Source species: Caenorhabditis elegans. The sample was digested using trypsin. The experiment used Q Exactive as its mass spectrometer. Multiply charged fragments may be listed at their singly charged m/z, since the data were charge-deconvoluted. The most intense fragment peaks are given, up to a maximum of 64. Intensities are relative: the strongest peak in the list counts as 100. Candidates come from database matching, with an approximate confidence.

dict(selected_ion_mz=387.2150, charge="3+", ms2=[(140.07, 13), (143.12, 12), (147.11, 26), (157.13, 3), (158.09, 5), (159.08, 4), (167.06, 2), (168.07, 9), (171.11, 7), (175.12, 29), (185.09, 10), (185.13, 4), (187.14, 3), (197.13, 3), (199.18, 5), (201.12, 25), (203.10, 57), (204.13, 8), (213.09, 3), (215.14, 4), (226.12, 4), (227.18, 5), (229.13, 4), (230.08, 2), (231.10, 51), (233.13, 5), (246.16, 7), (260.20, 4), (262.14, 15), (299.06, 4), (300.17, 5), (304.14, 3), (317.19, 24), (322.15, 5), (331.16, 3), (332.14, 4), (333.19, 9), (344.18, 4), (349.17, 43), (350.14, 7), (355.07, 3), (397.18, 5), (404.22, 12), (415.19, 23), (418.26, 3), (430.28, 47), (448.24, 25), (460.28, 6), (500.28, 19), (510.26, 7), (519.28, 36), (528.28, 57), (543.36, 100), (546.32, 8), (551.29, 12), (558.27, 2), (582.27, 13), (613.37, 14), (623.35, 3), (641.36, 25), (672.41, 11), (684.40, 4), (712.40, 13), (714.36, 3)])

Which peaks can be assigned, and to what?
147.11  y1 +K
262.14  y2 +D
349.17  y3 +S
448.24  y4 +V
519.28  y5 +A
415.19  b3 +ERE
528.28  b4 +L
641.36  b5 +L
712.40  b6 +A
331.16  y3-H2O
397.18  b3-H2O
510.26  b4-H2O
623.35  b5-H2O
500.28  a4
613.37  a5
684.40  a6

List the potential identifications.
ERELLAVSDK
Match confidence: firm, 99%

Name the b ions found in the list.
b3, b4, b5 and b6.

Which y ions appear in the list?
y1, y2, y3, y4 and y5.